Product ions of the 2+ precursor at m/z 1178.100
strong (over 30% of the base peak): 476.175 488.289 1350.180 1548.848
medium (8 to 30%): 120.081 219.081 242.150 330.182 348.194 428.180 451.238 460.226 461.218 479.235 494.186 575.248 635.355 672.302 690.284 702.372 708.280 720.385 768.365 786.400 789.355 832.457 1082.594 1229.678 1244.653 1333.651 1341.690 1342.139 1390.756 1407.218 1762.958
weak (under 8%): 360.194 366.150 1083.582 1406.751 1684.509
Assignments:
ion	m/z
F immonium	120.081
b4-18	476.175
y4	488.289
b4	494.186
b5-18	575.248
y5	635.355
b6-18	690.284
b6	708.280
b7-18	789.355
y12	1390.756
y14	1548.848
y16	1762.958
Peptide matches:
1. DYNTVDVGTSTLNNIIFPPFK: fairly confident, 90%
Modified residues: none
Chemical formula: C108H163N25O34
Calculated mass: 2354.1794 Da
Share of listed intensity explained: 46%
Bond coverage: 7 of 20
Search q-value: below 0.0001
Protein match: Periplasmic beta-glucosidase (Celly_3249, F0RF50)
Organism: Cellulophaga lytica

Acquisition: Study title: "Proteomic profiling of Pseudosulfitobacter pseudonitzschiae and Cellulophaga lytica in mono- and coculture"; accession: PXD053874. Species listed for the study: Cellulophaga lytica and Pseudosulfitobacter pseudonitzschiae. Sample conditions: material: cells from agar colonies; medium: RMAR agar (1.2% agar). Digestion of the proteins employed trypsin. Peptides were fragmented with HCD and the spectra were recorded on Orbitrap Exploris 480.